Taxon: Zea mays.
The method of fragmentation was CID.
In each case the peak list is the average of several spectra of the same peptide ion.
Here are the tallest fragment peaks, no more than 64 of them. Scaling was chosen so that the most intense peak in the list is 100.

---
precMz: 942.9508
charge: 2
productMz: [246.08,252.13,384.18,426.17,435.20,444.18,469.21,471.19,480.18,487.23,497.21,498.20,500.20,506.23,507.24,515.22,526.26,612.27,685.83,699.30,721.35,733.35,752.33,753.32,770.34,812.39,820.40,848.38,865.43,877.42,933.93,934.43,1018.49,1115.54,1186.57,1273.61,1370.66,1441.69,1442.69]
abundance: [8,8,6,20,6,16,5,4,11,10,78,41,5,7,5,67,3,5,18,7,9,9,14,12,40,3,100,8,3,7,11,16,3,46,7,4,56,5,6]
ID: MNPTAPSAPGLDNLAC(cam)QK
Confidence in the match: 0.99
PTMs: carbamidomethylation on C16
Molecular formula: C78H129N23O27S2
Monoisotopic mass: 1883.8870 Da
Order taken from the database: P3-T4, G10-L11, N13-L14, C16-K18
Assigned peaks: 820.40 [y16^2] | 497.21 [b5-H2O] | 515.22 [b5] | 1370.66 [y13] | 1115.54 [y10] | 498.20 [b5-H2O iso1] | 770.34 [b8] | 426.17 [b4-H2O] | 685.83 [y13^2] | 444.18 [b4] | 934.43 [precursor-NH3^2] | 752.33 [b8-H2O] | 753.32 [b8-H2O iso1] | 933.93 [precursor-H2O^2] | 487.23 [a5] | 721.35 [y14^2] | 733.35 [y6] | 848.38 [y7] | 246.08 [b2] | 506.23 [y4] | 877.42 [y17^2] | 1186.57 [y11] | 699.30 [b7] | 1442.69 [y14 iso1] | 435.20 [y3] | 384.18 [internal NPTA] | 1441.69 [y14] | 612.27 [b6] | 1273.61 [y12] | 1018.49 [y9]